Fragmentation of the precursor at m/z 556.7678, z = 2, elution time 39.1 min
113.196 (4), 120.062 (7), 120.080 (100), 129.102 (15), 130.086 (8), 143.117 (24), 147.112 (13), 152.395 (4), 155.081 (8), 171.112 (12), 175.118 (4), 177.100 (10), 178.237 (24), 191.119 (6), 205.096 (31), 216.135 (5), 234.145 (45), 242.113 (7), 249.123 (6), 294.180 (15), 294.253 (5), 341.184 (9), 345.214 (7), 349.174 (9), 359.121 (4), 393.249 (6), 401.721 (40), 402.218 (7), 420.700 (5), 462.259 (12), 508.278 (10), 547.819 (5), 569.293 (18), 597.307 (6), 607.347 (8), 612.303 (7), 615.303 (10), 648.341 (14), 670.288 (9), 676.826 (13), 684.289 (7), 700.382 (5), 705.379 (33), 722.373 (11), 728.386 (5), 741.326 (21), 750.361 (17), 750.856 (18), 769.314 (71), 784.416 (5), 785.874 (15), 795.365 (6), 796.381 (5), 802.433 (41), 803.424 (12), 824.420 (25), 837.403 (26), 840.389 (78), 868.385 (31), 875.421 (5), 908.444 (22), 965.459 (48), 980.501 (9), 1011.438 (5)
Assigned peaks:
120.080 immonium F
965.459 y9
205.096 b2
837.403 y7
908.444 y8
129.102 y1-H2O
294.180 y2
147.112 y1
722.373 y6
177.100 a2
508.278 y4
607.347 y5
130.086 y1-NH3
393.249 y3
359.121 internal GADD
Candidates:
- FGADDVDVFK (very strong, 99%)
Modifications: none; Intensity explained: 31%; Backbone bonds with an ion: 9 of 9; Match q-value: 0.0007

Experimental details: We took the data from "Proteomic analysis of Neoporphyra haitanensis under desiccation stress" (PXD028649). Sampled organism(s): Pyropia haitanensis. Sample conditions: material: thalli; treatment: desiccation to 5% relative water content. Peptides were generated by digestion with trypsin. Fragment spectra were generated by HCD and measured on Orbitrap Fusion Lumos.